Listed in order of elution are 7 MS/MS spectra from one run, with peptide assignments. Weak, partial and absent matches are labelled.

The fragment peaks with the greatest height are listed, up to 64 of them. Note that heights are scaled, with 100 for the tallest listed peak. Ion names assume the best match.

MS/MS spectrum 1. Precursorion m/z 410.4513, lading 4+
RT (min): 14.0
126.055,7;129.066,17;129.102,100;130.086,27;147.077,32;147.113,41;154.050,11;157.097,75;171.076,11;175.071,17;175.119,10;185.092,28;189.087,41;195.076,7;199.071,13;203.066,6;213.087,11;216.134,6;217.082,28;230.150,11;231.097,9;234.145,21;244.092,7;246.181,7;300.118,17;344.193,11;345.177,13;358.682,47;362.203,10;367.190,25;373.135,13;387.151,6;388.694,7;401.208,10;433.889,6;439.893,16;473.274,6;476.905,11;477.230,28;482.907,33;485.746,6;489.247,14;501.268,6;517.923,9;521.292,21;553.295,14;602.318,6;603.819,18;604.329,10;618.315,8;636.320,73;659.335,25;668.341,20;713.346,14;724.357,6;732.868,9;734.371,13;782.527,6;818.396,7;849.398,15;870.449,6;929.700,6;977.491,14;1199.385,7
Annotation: 147.113 (y1) | 234.145 (y2) | 362.203 (y3) | 477.230 (y4) | 734.371 (y6) | 849.398 (y7) | 977.491 (y8) | 489.247 (y8++) | 553.295 (y9++) | 603.819 (y10++) | 668.341 (y11++) | 732.868 (y12++) | 517.923 (y13+++) | 388.694 (y13++++) | 175.071 (b2) | 129.102 (y1-H2O) | 130.086 (y1-NH3) | 216.134 (y2-H2O) | 344.193 (y3-H2O) | 345.177 (y3-NH3) | 358.682 (y6-H2O++) | 659.335 (y11-H2O++) | 724.357 (y12-NH3++) | 147.077 (a2) | 473.274 (int. TKKD) | 501.268 (int. KKDE)
Rank 1: SSEETKKDEKDQSK (prob. 99%)
Monoisotopic mass: 1637.7744 Da; Source protein: Heterochromatin protein 1-binding protein 3 (HP1BP3, Q5SSJ5); Location: 110-123

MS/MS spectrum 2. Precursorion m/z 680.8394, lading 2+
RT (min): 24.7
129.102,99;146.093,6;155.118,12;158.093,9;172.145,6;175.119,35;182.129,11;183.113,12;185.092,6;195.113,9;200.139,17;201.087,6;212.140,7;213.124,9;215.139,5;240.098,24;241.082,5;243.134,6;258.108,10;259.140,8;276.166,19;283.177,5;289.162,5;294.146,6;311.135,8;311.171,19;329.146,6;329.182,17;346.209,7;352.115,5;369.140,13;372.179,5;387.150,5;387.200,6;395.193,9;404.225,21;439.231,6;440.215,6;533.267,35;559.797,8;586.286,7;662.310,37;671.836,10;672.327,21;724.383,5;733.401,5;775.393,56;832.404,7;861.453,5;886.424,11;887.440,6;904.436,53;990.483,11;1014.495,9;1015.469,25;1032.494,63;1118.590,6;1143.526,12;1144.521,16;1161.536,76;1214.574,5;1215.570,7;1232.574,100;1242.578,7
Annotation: 175.119 (y1) | 276.166 (y2) | 404.225 (y3) | 533.267 (y4) | 662.310 (y5) | 775.393 (y6) | 904.436 (y7) | 1032.494 (y8) | 1161.536 (y9) | 1232.574 (y10) | 200.139 (b2) | 329.182 (b3) | 586.286 (b5) | 158.093 (y1-NH3) | 259.140 (y2-NH3) | 387.200 (y3-NH3) | 886.424 (y7-H2O) | 1015.469 (y8-NH3) | 1143.526 (y9-H2O) | 1214.574 (y10-H2O) | 182.129 (b2-H2O) | 183.113 (b2-NH3) | 311.171 (b3-H2O) | 439.231 (b4-H2O) | 440.215 (b4-NH3) | 172.145 (a2) | 671.836 (p-H2O++) | 672.327 (p-NH3++) | 201.087 (int. AQ(+0.98)) | 215.139 (int. EL-CO) | 243.134 (int. EL) | 258.108 (int. Q(+0.98)Q) | 329.146 (int. AQ(+0.98)Q) | 369.140 (int. Q(+0.98)QE-H2O) | 372.179 (int. ELE) | 387.150 (int. Q(+0.98)QE) | 1144.521 (y9-H2O iso1) | 1215.570 (y10-H2O iso1)
Rank 1: KAQ(+0.98)QELEEQTR (prob. 99%)
Monoisotopic mass: 1359.6630 Da; Source protein: Moesin (MSN, P26038); Location: 360-370

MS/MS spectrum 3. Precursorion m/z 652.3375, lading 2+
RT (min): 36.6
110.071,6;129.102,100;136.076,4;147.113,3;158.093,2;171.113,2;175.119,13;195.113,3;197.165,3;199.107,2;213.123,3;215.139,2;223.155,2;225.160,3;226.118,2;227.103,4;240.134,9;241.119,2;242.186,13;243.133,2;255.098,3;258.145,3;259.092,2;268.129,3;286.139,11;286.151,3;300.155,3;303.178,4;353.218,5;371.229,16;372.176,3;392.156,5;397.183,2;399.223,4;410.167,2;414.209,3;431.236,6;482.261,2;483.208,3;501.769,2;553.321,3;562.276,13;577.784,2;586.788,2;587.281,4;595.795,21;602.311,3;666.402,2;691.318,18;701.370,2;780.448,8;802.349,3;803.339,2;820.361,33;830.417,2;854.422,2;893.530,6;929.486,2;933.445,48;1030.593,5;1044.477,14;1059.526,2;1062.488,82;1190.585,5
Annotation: 175.119 (y1) | 303.178 (y2) | 431.236 (y3) | 562.276 (y4) | 691.318 (y5) | 820.361 (y6) | 933.445 (y7) | 1062.488 (y8) | 1190.585 (y9) | 595.795 (y9++) | 242.186 (b2) | 371.229 (b3) | 158.093 (y1-NH3) | 286.151 (y2-NH3) | 414.209 (y3-NH3) | 802.349 (y6-H2O) | 803.339 (y6-NH3) | 1044.477 (y8-H2O) | 586.788 (y9-H2O++) | 587.281 (y9-NH3++) | 225.160 (b2-NH3) | 353.218 (b3-H2O) | 215.139 (int. EL-CO) | 240.134 (int. KE-H2O) | 243.133 (int. EL) | 258.145 (int. KE) | 259.092 (int. EE) | 372.176 (int. ELE)
Rank 1: IKELEEMQQR (prob. 99%)
Monoisotopic mass: 1302.6602 Da; Source protein: Differentially expressed in FDCP 6 homolog (DEF6, Q9H4E7); Location: 428-437

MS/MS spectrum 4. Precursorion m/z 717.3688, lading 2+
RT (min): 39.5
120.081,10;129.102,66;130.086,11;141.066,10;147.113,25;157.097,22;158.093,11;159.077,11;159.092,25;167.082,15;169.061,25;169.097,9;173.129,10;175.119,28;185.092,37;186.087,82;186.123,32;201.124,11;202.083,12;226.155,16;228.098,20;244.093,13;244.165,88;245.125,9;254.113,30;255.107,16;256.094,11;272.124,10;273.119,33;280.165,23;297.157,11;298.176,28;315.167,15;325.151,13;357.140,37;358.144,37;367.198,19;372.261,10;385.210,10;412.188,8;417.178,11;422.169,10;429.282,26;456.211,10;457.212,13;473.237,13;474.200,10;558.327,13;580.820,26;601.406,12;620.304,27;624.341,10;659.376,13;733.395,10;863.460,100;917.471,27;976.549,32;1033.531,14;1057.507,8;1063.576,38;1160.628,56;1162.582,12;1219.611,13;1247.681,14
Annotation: 147.113 (y1) | 244.165 (y2) | 372.261 (y3) | 429.282 (y4) | 558.327 (y5) | 659.376 (y6) | 863.460 (y8) | 976.549 (y9) | 1063.576 (y10) | 1160.628 (y11) | 580.820 (y11++) | 1247.681 (y12) | 624.341 (y12++) | 186.087 (b2) | 273.119 (b3) | 457.212 (b5) | 129.102 (y1-H2O) | 130.086 (y1-NH3) | 226.155 (y2-H2O) | 169.061 (b2-NH3) | 255.107 (b3-H2O) | 256.094 (b3-NH3) | 158.093 (a2) | 245.125 (a3) | 141.066 (int. GT-H2O) | 157.097 (int. SP-CO) | 159.077 (int. GT) | 167.082 (int. SP-H2O) | 173.129 (int. SL-CO) | 185.092 (int. SP) | 186.123 (int. GK) | 201.124 (int. SL) | 202.083 (int. NS) | 254.113 (int. SPS-H2O) | 272.124 (int. SPS) | 280.165 (int. PSL-H2O) | 297.157 (int. EGK-H2O) | 298.176 (int. PSL) | 315.167 (int. EGK) | 385.210 (int. SPSL) | 120.081 (imm(F))
Rank 1: ANSPSLFGTEGKPK picked at isotope +1 (prob. 90%)
Monoisotopic mass: 1431.7358 Da; Source protein: SH3 domain-containing kinase-binding protein 1 (SH3KBP1, Q96B97); Location: 585-598

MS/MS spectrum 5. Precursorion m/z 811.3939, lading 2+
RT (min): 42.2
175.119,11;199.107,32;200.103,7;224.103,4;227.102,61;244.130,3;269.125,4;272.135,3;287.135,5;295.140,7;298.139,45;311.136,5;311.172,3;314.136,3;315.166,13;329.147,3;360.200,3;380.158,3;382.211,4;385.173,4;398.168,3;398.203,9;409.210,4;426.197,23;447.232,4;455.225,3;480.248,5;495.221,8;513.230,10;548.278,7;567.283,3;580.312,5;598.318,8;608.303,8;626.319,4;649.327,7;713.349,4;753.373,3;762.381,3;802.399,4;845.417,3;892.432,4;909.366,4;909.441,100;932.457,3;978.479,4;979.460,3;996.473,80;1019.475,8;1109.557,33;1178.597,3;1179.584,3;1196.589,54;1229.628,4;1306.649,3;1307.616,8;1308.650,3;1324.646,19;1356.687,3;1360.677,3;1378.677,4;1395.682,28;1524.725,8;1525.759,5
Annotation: 175.119 (y1) | 360.200 (y3) | 447.232 (y4) | 548.278 (y5) | 649.327 (y6) | 909.441 (y8) | 455.225 (y8++) | 996.473 (y9) | 1109.557 (y10) | 1196.589 (y11) | 1324.646 (y12) | 1395.682 (y13) | 1524.725 (y14) | 227.102 (b2) | 298.139 (b3) | 426.197 (b4) | 513.230 (b5) | 626.319 (b6) | 713.349 (b7) | 272.135 (y2-NH3) | 1307.616 (y12-NH3) | 495.221 (b5-H2O) | 608.303 (b6-H2O) | 199.107 (a2) | 398.203 (a4) | 598.318 (a6) | 200.103 (int. AQ) | 269.125 (int. AQS-H2O) | 287.135 (int. AQS) | 311.136 (int. EAQ-H2O) | 329.147 (int. EAQ)
Rank 1: PEAQSLSPYTTSANR (prob. 99%)
Monoisotopic mass: 1620.7744 Da; Source protein: Metastasis-associated protein MTA2 (MTA2, O94776); Location: 429-443

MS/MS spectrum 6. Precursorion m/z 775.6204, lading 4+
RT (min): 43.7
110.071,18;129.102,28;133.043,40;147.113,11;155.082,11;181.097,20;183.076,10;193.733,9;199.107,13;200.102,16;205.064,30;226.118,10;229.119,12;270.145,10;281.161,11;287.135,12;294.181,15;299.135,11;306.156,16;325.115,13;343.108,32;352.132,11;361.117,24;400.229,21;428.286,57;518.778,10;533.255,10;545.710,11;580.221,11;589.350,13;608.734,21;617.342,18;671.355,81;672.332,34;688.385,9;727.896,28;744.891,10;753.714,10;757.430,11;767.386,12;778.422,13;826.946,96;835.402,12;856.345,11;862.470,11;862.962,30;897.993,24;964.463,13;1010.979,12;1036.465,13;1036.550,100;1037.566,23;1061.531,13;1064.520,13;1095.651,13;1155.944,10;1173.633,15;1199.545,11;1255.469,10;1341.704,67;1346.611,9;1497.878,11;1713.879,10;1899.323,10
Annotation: 400.229 (y3) | 1036.550 (y9) | 518.778 (y9++) | 1173.633 (y10) | 1341.704 (y12) | 671.355 (y12++) | 727.896 (y13++) | 778.422 (y14++) | 826.946 (y15++) | 862.470 (y16++) | 897.993 (y17++) | 361.117 (b3) | 183.076 (b2-H2O) | 343.108 (b3-H2O) | 181.097 (int. PT-H2O) | 199.107 (int. PT) | 200.102 (int. GAA) | 226.118 (int. PQ) | 270.145 (int. APT) | 287.135 (int. ASGA) | 306.156 (int. PAH) | 617.342 (int. PTLPAH) | 110.071 (imm(H)) | 133.043 (imm(C(cam)))
Rank 1: EAC(+57.02)PN(+0.98)SSASNASGAAAPTLPAHPSTLTHPQR (prob. 45%); else EAC(+57.02)PNSSASN(+0.98)ASGAAAPTLPAHPSTLTHPQR (prob. 40%)
Source protein: Tyrosine-protein kinase ZAP-70 (ZAP70, P43403); Location: 252-282

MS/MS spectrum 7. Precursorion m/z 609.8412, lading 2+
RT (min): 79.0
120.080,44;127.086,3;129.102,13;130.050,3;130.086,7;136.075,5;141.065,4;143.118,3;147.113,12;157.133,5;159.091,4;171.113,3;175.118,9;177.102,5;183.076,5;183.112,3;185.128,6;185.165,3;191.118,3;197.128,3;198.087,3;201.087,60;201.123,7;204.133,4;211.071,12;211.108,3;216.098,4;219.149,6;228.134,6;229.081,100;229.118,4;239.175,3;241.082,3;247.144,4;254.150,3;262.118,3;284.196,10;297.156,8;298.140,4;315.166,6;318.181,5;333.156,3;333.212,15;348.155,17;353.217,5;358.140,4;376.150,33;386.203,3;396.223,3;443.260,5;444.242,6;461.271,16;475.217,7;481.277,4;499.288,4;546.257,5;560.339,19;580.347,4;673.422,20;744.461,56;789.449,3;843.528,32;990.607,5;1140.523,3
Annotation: 147.113 (y1) | 333.212 (y3) | 461.271 (y4) | 560.339 (y5) | 673.422 (y6) | 744.461 (y7) | 843.528 (y8) | 229.081 (b2) | 376.150 (b3) | 475.217 (b4) | 546.257 (b5) | 129.102 (y1-H2O) | 130.086 (y1-NH3) | 443.260 (y4-H2O) | 444.242 (y4-NH3) | 211.071 (b2-H2O) | 358.140 (b3-H2O) | 130.050 (a1) | 201.087 (a2) | 348.155 (a3) | 143.118 (int. VA-CO) | 157.133 (int. AI-CO) | 171.113 (int. VA) | 185.128 (int. AI) | 198.087 (int. QS-H2O) | 216.098 (int. QS) | 219.149 (int. FV-CO) | 228.134 (int. VQ) | 247.144 (int. FV) | 284.196 (int. VAI) | 297.156 (int. VQS-H2O) | 315.166 (int. VQS) | 318.181 (int. AFV) | 120.080 (imm(F))
Rank 1: (+42.01)-DAFVAIVQSVK (prob. 99%)
Monoisotopic mass: 1217.6656 Da; Source protein: Annexin A6 (ANXA6, P08133); Location: 588-598

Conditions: Origin (species): Homo sapiens. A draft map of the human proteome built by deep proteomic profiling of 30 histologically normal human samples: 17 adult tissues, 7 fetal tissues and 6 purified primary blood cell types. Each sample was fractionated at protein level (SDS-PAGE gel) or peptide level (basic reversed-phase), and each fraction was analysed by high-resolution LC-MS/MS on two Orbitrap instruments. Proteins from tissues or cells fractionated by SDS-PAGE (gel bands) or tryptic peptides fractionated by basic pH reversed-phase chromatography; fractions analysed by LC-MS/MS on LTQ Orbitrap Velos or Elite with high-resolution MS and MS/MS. Conditions of this sample: clinical group: histologically normal; time: adult; material: CD8+ T cells; extract: SDS-PAGE gel protein fractionation; method: gel fractionation, LTQ Orbitrap Elite; fraction: 11. Protease used: trypsin. The technique used to fragment the peptides was HCD.